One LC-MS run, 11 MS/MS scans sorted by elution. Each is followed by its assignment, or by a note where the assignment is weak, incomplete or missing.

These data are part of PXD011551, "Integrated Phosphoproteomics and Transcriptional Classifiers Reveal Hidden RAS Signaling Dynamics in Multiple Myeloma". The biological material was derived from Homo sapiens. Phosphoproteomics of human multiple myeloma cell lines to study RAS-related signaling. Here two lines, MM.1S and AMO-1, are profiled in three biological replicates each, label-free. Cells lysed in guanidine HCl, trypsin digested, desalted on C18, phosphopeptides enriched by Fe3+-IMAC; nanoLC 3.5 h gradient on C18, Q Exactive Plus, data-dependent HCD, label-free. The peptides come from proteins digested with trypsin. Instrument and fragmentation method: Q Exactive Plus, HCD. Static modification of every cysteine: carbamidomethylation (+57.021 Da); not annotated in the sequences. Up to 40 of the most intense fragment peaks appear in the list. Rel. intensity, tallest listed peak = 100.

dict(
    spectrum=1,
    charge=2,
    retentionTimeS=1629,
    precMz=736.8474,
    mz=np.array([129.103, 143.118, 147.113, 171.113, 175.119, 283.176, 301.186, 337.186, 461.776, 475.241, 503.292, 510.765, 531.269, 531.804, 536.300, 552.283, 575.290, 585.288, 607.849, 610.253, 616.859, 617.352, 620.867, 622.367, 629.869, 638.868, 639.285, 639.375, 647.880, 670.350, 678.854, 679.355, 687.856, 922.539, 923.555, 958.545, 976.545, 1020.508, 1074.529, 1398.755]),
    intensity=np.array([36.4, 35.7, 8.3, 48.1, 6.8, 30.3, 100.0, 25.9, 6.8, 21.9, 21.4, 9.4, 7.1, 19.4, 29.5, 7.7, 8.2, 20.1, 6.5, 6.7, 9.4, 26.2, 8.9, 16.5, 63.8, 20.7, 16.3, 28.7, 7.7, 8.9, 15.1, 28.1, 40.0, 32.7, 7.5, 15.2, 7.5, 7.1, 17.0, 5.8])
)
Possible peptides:
* AVTT[+79.9663]PGKKGAT[+79.9663]PGK (fairly high)
* AVT[+79.9663]TPGKKGAT[+79.9663]PGK (very low)
Positional isomers that this scan does not fully resolve.
Molecular formula: C57H103N17O24P2 | Species: Homo sapiens | Neutral mass: 1471.680 Da | Order not shown by the fragments: A1-V2, T3-T4, P5-K8, G9-T11, P12-G13
What each peak is under the best match: y1-H2O (129.103); a2 (143.118); y1 (147.113); b2 (171.113); y3-H2O (283.176); y3 (301.186); y10-H3PO4 2+ (461.776); y10 2+ (510.765); y11-H3PO4 2+ (552.283); y6 (610.253); p-H3PO4 2+ (687.856); y10-H3PO4 (922.539); b11-H3PO4 (1074.529)

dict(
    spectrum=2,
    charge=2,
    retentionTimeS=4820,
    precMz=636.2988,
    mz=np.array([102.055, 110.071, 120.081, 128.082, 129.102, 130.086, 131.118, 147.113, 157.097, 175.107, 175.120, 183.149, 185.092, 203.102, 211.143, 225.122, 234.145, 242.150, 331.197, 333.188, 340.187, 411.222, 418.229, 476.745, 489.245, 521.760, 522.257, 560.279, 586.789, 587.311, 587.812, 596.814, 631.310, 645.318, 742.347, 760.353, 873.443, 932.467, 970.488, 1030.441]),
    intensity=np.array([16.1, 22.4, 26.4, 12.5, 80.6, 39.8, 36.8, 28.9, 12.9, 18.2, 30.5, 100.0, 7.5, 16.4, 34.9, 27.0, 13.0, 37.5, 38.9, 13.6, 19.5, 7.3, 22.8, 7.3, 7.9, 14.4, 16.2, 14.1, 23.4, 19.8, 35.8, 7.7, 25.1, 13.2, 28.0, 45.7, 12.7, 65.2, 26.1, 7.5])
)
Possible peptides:
* IQSSLS[+79.9663]SASPSK (low)
* IQSS[+79.9663]LSSASPSK (very low)
* IQSSLSS[+79.9663]ASPSK (very low)
* IQS[+79.9663]SLSSASPSK (very low)
Positional isomers that this scan does not fully resolve.
Species: Homo sapiens | Neutral mass: 1270.583 Da
What each peak is under the best match: y1-H2O (129.102); y1-NH3 (130.086); y1 (147.113); b2-NH3 (225.122); y2 (234.145); b2 (242.150); y3 (331.197); y4 (418.229); p-H3PO4 2+ (587.311); y7-H3PO4 (645.318); y10-H3PO4 (932.467); y10 (1030.441)

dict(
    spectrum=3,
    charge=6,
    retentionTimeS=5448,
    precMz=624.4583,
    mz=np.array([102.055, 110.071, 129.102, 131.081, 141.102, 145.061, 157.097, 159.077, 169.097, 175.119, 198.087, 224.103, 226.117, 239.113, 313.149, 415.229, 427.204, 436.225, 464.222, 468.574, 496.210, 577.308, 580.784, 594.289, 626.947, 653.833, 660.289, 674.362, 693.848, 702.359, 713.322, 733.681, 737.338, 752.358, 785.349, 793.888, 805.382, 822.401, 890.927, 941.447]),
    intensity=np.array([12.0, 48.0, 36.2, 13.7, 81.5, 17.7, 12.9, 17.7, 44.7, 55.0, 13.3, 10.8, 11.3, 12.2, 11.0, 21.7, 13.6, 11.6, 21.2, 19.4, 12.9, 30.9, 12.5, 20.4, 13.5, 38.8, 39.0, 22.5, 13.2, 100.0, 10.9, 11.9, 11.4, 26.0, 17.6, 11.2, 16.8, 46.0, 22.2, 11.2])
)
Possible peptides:
* APPQTHLPSGASSGTGSASATHGGGS[+79.9663]PPGTRGPGASVHDR (low)
Neutral mass: 3740.706 Da
What each peak is: imm. H (110.071); int. AS-CO (131.081); a2 (141.102); int. SG (145.061); int. AS (159.077); b2 (169.097); y1 (175.119); int. PQ (226.117); int. TH (239.113); int. PSGA (313.149); y3 (427.204); y13 3+ (436.225); int. PQTH (464.222); y14 3+ (468.574); int. PQTHL (577.308); y19 3+ (626.947); y13 2+ (653.833); int. PPQTHL (674.362); y14-NH3 2+ (693.848); y14 2+ (702.359); y22 3+ (713.322); b18-H2O 2+ (793.888); y18-H3PO4 2+ (822.401); y19-H3PO4 2+ (890.927); y20-H3PO4 2+ (941.447)

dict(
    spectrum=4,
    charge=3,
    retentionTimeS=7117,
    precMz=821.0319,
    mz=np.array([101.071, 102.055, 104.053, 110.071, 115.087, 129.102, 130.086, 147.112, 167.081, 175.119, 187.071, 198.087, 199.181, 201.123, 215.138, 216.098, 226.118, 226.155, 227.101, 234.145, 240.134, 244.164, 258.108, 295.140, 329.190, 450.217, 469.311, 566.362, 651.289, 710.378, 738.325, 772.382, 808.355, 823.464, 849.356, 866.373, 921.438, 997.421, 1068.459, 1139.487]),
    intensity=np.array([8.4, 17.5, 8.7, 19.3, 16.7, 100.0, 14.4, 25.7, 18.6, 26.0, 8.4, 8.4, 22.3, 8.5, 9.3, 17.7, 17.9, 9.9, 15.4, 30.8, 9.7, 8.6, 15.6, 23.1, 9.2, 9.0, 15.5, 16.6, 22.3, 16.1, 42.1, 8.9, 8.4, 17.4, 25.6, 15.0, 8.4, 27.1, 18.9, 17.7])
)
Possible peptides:
* S[+79.9663]PQKSTVLTNGEAAMQSSNSESK (fairly high)
Molecular formula: C95H162N29O43PS | Species: Homo sapiens | Neutral mass: 2460.074 Da | Order not shown by the fragments: S1-V7, T9-E12, S18-N19, S20-E21
What each peak is: imm. Q (101.071); imm. E (102.055); imm. M (104.053); y1-H2O (129.102); y1-NH3 (130.086); y1 (147.112); b2-H3PO4 (167.081); int. GE (187.071); int. TN-H2O (198.087); int. TV (201.123); int. LT (215.138); int. TN (216.098); int. PQ (226.118); y2 (234.145); int. GEA (258.108); b3-H3PO4 (295.140); y4 (450.217); y6 (651.289); b7-H3PO4 (710.378); y7 (738.325); b7 (808.355); b8-H3PO4 (823.464); y8-NH3 (849.356); y8 (866.373); b8 (921.438); y9 (997.421); y10 (1068.459); y11 (1139.487)

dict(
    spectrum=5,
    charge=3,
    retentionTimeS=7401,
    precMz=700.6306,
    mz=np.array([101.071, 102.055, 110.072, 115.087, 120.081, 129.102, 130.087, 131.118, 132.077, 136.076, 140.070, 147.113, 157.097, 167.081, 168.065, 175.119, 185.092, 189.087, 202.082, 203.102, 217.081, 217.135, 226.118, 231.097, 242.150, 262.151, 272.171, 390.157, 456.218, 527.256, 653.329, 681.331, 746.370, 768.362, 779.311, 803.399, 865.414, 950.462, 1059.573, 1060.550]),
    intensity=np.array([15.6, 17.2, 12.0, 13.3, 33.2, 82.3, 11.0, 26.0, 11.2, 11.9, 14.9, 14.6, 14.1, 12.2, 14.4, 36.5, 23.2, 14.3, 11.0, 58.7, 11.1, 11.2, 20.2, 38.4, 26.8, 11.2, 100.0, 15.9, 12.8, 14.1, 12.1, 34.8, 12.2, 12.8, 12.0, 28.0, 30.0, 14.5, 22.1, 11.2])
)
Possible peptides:
* TEMDKSPFNSPSPQDS[+79.9663]PR (fairly high)
Molecular formula: C84H131N24O35PS | Species: Homo sapiens | Neutral mass: 2098.870 Da | Order not shown by the fragments: T1-E2, M3-S12, P13-S16
What each peak is: imm. Q (101.071); imm. E (102.055); imm. F (120.081); int. SP-CO (157.097); int. SP-H2O (167.081); y1 (175.119); int. SP (185.092); int. NS (202.082); a2 (203.102); int. PQ (226.118); b2 (231.097); y2 (272.171); y6 2+ (390.157); y4-H3PO4 (456.218); y6-H3PO4 (681.331); y7-H3PO4 (768.362); y6 (779.311); y8-H3PO4 (865.414)

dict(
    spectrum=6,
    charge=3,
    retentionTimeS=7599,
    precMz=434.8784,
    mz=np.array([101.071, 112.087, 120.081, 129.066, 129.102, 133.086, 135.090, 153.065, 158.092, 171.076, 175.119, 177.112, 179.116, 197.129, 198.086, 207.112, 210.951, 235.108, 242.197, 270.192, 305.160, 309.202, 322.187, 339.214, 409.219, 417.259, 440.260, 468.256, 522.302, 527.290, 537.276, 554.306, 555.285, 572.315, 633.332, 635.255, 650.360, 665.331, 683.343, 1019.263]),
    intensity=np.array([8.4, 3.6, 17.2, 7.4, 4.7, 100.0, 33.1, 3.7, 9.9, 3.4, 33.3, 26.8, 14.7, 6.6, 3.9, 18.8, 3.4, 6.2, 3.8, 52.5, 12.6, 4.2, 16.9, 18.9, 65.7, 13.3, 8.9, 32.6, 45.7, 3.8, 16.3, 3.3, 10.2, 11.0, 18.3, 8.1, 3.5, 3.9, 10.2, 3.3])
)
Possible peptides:
* RLS[+79.9663]ESQLSFR (high)
Molecular formula: C52H88N17O20P | Species: Homo sapiens | Neutral mass: 1301.613 Da | Order not shown by the fragments: R1-L2, S3-S5
What each peak is: imm. Q (101.071); imm. R-NH3 (112.087); imm. F (120.081); y1-NH3 (158.092); y1 (175.119); int. SF-CO (207.112); int. SF (235.108); a2 (242.197); b2 (270.192); y2-NH3 (305.160); y2 (322.187); b3-H3PO4 (339.214); y3 (409.219); b4-H3PO4 (468.256); y4 (522.302); b5-H3PO4 (555.285); y5-NH3 (633.332); b5-H2O (635.255); y5 (650.360); b6-H3PO4 (683.343)

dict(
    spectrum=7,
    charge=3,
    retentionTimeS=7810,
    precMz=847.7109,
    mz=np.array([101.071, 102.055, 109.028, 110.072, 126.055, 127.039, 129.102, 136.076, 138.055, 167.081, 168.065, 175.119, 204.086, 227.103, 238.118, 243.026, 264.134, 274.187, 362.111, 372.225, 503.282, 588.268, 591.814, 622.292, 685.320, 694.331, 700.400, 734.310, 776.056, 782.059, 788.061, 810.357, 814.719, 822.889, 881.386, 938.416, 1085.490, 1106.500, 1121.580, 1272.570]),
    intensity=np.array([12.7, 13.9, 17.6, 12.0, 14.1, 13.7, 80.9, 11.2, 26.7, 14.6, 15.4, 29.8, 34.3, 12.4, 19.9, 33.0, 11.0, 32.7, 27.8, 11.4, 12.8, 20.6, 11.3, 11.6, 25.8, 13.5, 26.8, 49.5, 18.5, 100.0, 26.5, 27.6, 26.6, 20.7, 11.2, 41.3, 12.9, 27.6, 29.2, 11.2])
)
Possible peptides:
* GSKVSEEQTQPPS[+79.9663]PAGAGMSTAMGR (fairly high)
Molecular formula: C99H166N31O41PS2 | Species: Homo sapiens | Neutral mass: 2540.111 Da | Order not shown by the fragments: G1-V4, S5-Q10, P11-S13, P14-A15, G18-M19, S20-G24
What each peak is: imm. Q (101.071); imm. E (102.055); y1 (175.119); int. PPS[+79.9663] (362.111); b4 (372.225); y13-H3PO4 2+ (588.268); y6 (622.292); y15-H3PO4 2+ (685.320); y15 2+ (734.310); y8 (810.357); y9 (881.386); y10 (938.416); y12 (1106.500); y14-H3PO4 (1272.570)

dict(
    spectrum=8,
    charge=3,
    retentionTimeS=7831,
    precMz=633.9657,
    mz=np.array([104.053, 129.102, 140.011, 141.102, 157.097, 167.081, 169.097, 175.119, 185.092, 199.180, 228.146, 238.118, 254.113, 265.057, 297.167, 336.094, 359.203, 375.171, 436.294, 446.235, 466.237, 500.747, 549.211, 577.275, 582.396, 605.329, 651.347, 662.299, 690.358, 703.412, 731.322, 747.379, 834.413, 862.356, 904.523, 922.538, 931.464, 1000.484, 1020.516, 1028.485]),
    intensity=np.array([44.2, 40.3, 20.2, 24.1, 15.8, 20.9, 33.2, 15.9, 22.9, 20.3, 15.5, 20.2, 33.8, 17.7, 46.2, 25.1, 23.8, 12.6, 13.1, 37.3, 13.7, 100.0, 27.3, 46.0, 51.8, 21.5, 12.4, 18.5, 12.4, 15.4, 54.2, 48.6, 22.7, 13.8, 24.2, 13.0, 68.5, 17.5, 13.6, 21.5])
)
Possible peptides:
* RAS[+79.9663]PGLSMPSSS[+79.9663]PPIKK (medium)
* RAS[+79.9663]PGLSMPSS[+79.9663]SPPIKK (very low)
* RAS[+79.9663]PGLSMPS[+79.9663]SSPPIKK (very low)
Positional isomers that this scan does not fully resolve.
Species: Homo sapiens | Neutral mass: 1898.875 Da
What each peak is under the best match: imm. M (104.053); y1-H2O (129.102); b2 (228.146); b3-H3PO4 (297.167); int. AS[+79.9663]P (336.094); b7 2+ (375.171); int. PPIK (436.294); b5 (549.211); y5 (582.396); b7-H3PO4 (651.347); b6 (662.299); b7-H2O (731.322); b8-H2O (862.356); y9-H3PO4 (922.538); y9 (1020.516)

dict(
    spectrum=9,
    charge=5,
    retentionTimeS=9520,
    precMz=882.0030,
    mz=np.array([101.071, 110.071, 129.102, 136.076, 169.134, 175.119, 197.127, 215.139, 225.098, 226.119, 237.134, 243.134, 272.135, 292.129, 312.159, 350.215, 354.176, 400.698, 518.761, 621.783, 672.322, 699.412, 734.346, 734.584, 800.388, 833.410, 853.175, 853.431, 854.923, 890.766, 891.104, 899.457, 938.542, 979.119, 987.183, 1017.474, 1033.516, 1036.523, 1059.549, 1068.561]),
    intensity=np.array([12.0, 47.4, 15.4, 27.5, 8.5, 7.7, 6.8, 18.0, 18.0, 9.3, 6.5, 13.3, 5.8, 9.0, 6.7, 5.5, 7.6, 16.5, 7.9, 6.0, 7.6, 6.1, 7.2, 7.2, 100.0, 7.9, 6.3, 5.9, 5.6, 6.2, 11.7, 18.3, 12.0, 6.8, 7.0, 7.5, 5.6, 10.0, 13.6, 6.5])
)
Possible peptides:
* LESIDNHSSTGGQS[+79.9663]DQGYGSKDELIKDDAEIHVPEEQAAR (very low)
* LESIDNHS[+79.9663]STGGQSDQGYGSKDELIKDDAEIHVPEEQAAR (very low)
* LESIDNHSSTGGQSDQGYGS[+79.9663]KDELIKDDAEIHVPEEQAAR (very low)
* LESIDNHSS[+79.9663]TGGQSDQGYGSKDELIKDDAEIHVPEEQAAR (very low)
Positional isomers that this scan does not fully resolve.
Neutral mass: 4404.979 Da
What each peak is under the best match: imm. Q (101.071); imm. H (110.071); imm. Y (136.076); int. VP-CO (169.134); y1 (175.119); int. VP (197.127); a2 (215.139); int. HS (225.098); int. HV (237.134); b2 (243.134); b3-H2O (312.159); int. IHV (350.215); y7 2+ (400.698); y9 2+ (518.761); b6 (672.322); y7 (800.388); y24 3+ (890.766); y24 3+ 13C (891.104); y8 (899.457); y9 (1036.523)

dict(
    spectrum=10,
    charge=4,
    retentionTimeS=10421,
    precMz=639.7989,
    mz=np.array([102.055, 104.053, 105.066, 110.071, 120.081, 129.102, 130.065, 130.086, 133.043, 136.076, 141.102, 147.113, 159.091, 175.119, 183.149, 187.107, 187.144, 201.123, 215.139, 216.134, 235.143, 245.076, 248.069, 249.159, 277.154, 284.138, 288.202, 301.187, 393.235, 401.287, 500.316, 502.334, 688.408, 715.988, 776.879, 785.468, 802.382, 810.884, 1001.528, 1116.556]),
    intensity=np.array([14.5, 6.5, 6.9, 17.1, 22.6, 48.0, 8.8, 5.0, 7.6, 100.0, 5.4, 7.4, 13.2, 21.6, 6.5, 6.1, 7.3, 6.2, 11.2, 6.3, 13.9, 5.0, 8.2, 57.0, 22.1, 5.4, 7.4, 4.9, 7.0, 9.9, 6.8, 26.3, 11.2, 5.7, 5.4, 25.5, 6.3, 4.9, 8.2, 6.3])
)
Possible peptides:
* LYVSCSKS[+79.9663]PNSHDSEPWTLLR (medium)
* LYVSCSKSPNS[+79.9663]HDSEPWTLLR (very low)
Positional isomers that this scan does not fully resolve.
Species: Homo sapiens | Neutral mass: 2555.166 Da
What each peak is under the best match: imm. E (102.055); imm. H (110.071); imm. C(cam) (133.043); imm. Y (136.076); imm. W (159.091); y1 (175.119); int. VS (187.107); int. TL-CO (187.144); int. TL (215.139); int. SK (216.134); int. SC (248.069); a2 (249.159); b2 (277.154); int. PW (284.138); y2 (288.202); y6 2+ (393.235); y3 (401.287); y4 (502.334); y5 (688.408); y6 (785.468); y14-H3PO4 2+ (810.884); y8 (1001.528); y9 (1116.556)

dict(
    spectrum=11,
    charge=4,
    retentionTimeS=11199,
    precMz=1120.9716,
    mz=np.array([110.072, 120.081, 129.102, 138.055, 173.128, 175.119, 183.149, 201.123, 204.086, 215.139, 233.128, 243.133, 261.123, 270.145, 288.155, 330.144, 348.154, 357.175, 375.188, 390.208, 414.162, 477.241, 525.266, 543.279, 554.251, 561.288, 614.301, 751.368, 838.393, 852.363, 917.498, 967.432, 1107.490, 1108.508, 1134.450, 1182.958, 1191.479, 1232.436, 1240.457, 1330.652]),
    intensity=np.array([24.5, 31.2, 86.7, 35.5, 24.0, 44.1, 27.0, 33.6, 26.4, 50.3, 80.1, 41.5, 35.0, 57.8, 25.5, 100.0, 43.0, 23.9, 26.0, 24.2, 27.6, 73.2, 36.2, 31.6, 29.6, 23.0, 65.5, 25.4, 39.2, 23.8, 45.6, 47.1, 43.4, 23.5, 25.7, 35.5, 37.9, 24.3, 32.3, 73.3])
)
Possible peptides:
* SSISSVLKDPDSNPYSLLDNTES[+79.9663]DQTADTDAS[+79.9663]ESHHSTNR (very low)
* SSISSVLKDPDSNPYSLLDNT[+79.9663]ESDQTADTDAS[+79.9663]ESHHSTNR (very low)
* SSISSVLKDPDSNPYSLLDNTESDQT[+79.9663]ADTDAS[+79.9663]ESHHSTNR (very low)
* SSISSVLKDPDSNPYSLLDNTESDQTADT[+79.9663]DAS[+79.9663]ESHHSTNR (very low)
Positional isomers that this scan does not fully resolve.
Species: Homo sapiens | Neutral mass: 4479.857 Da
What each peak is under the best match: imm. H (110.072); int. SI-CO (173.128); y1 (175.119); int. SI (201.123); int. PY-CO (233.128); int. PY (261.123); b3-H2O (270.145); b3 (288.155); int. PYS-H2O (330.144); int. PYS (348.154); b4-H2O (357.175); b4 (375.188); y3 (390.208); int. PDSN (414.162); y4 (477.241); b6-H2O (543.279); y10-H3PO4 2+ (554.251); b6 (561.288); y5 (614.301); y6 (751.368); y7 (838.393); b9 (917.498); y8 (967.432); y10-H3PO4 (1107.490); y21-H3PO4 2+ (1182.958); y22-H3PO4 2+ (1240.457); b13 (1330.652)